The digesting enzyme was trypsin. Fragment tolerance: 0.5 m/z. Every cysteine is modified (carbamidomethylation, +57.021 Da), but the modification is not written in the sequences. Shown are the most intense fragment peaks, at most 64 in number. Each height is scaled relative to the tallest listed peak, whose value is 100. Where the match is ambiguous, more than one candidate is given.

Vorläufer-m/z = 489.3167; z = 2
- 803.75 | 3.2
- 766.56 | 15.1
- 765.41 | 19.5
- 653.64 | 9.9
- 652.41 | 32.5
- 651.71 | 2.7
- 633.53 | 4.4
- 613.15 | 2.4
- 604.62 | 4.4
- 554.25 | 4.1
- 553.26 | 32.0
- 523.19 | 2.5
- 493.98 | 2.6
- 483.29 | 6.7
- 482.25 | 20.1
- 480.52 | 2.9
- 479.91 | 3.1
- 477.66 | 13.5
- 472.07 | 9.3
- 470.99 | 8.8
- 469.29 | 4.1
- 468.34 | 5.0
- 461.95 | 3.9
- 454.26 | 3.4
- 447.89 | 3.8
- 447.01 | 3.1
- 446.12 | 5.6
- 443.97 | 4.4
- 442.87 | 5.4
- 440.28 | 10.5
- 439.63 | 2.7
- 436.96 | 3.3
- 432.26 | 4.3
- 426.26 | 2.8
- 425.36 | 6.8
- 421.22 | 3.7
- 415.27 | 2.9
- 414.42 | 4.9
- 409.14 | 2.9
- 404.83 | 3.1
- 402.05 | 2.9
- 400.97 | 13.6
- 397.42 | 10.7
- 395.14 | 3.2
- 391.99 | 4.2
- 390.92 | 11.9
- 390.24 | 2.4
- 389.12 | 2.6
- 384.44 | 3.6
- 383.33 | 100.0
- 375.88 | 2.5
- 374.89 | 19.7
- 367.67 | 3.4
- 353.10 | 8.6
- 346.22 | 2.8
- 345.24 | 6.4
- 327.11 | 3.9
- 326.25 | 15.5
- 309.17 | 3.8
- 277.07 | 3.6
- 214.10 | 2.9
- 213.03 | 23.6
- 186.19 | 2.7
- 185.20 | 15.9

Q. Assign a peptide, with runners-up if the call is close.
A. VIIVAHLGR - 99%

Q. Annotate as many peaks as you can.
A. 185.20 a(2); 213.03 b(2); 326.25 b(3); 345.24 y(3); 383.33 y(7)²⁺; 425.36 b(4); 440.28 y(8)²⁺; 468.34 a(5); 482.25 y(4); 483.29 y(4) isotope; 553.26 y(5); 554.25 y(5) isotope; 633.53 b(6); 652.41 y(6); 765.41 y(7)

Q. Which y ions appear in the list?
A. y3, y4, y5, y6, y7 and y8.